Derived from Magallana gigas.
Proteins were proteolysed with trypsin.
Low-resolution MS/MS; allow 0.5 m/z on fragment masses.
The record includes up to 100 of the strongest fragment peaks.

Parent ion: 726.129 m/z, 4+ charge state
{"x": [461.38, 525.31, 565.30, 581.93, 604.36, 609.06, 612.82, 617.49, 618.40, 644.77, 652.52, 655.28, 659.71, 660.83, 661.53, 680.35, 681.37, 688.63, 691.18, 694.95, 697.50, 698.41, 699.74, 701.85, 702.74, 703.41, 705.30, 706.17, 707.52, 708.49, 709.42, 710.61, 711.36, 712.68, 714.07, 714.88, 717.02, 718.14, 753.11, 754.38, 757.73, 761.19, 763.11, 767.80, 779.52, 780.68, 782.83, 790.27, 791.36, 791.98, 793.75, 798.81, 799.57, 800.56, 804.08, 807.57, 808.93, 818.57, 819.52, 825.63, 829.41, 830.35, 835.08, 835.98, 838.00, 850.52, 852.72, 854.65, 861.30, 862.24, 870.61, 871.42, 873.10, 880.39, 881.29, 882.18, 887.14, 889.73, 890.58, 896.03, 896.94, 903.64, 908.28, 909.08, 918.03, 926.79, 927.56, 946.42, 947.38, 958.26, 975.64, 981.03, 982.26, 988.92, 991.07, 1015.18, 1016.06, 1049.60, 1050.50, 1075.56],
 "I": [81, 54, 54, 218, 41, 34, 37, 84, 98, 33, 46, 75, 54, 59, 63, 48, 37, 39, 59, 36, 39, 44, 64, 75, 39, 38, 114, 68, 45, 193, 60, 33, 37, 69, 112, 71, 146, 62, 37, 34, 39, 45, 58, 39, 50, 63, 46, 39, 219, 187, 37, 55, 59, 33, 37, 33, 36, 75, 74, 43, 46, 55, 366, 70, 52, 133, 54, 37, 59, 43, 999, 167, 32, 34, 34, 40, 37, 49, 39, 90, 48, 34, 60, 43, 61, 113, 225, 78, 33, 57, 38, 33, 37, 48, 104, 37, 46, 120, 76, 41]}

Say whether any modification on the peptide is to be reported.
No.

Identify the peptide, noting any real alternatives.
LPQLIDVAAQIASGMAYLESQNYIHR
P(correct): 0.99
Not ruled out: -

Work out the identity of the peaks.
mz,ion
830.35,y6
791.36,y13(2+)
835.08,y14(2+) +S
870.61,y15(2+) +A
926.79,y16(2+) +I
618.40,y16(3+)
991.07,y17(2+) +Q
708.49,y19(3+) +AA
565.30,b5
779.52,b7 +DV
850.52,b8 +A
461.38,b9(2+) +A
1049.60,b10 +Q
617.49,b12(2+) +IA
1050.50,b10 13C

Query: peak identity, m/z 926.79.
The signal at m/z 926.79 is annotated y16(2+): the last 16 residues (IASGMAYLESQNYIHR), charge 2+.

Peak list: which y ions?
y6, y13, y14, y15, y16, y17 and y19.

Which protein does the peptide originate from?
Tyrosine-protein kinase (CGI_10014574, K1Q9U0), residues 352 to 377; the same sequence is also encoded elsewhere (other genes: 2).